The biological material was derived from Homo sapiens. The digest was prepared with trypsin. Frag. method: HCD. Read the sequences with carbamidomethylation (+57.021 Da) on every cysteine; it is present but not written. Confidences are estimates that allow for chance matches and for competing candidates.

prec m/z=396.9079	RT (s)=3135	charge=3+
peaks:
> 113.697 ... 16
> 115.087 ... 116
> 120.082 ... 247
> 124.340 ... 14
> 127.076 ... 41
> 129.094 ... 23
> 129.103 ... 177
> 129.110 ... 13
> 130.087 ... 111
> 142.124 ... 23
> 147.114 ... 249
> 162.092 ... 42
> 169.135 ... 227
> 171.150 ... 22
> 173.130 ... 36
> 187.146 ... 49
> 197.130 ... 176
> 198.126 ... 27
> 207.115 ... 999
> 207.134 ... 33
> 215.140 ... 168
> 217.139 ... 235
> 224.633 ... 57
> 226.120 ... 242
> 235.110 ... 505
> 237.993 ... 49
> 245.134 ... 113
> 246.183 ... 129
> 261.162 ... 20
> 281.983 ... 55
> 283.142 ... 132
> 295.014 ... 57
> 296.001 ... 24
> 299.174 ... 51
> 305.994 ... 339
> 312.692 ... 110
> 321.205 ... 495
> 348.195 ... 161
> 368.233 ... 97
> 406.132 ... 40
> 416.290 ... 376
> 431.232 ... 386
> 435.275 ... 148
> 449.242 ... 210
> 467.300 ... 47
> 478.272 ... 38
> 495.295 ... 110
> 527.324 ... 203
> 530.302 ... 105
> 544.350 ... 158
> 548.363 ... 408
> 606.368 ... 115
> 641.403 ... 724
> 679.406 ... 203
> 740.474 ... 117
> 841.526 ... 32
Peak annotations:
  147.114 y1
  246.183 y2
  416.290 y4
  544.350 y5
  641.403 y6
  321.205 y6++
  740.474 y7
  841.526 y8
  235.110 b2
  348.195 b3
  449.242 b4
  129.103 y1-H2O
  130.087 y1-NH3
  527.324 y5-NH3
  312.692 y6-NH3++
  431.232 b4-H2O
  530.302 b5-H2O
  207.115 a2
  169.135 VP-CO internal
  187.146 LT-CO internal
  197.130 VP internal
  198.126 PQ-CO internal
  215.140 LT internal
  226.120 PQ internal
  261.162 FL internal
  283.142 PQG internal
  299.174 QGL internal
  495.295 PQGLV internal
  120.082 immonium F
Match: SFLTVPQGLVK
Certainty: firm, 99%
Alternative assignments: -
PTMs: none | Formula: C56H93N13O15 | Precursor error: +8.8 ppm | From protein: Glomulin (GLMN, Q92990) | Protein's organism: Homo sapiens